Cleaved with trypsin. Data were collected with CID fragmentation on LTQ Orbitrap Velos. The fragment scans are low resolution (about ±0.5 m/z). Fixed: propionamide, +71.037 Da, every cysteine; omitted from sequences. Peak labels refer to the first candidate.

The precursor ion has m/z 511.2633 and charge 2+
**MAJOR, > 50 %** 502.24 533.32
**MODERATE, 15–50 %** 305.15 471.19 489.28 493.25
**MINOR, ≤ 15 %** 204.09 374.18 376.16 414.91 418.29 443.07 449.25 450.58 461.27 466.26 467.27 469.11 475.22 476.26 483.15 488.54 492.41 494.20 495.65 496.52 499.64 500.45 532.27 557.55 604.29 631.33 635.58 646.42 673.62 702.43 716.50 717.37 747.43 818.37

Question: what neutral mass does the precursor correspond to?
In daltons, 1020.512, from (m/z − 1.00728) × 2.

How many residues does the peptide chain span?
It contains 9 residues.

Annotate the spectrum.
204.09 y2, 305.15 y3, 418.29 y4, 533.32 y5, 646.42 y6, 747.43 y7, 374.18 y7^2+, 376.16 b3, 489.28 b4, 604.29 b5, 717.37 b6, 818.37 b7, 471.19 b4-H2O, 461.27 a4, 502.24 p-H2O^2+

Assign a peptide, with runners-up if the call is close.
(-17.03)-QYTIDLTGK
Estimated probability: 99%

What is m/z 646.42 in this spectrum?
Assignment for m/z 646.42: y6, i.e. the last 6 residues (IDLTGK), charge 1+.

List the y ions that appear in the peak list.
y2, y3, y4, y5, y6 and y7.

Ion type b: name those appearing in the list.
b3, b4, b5, b6 and b7.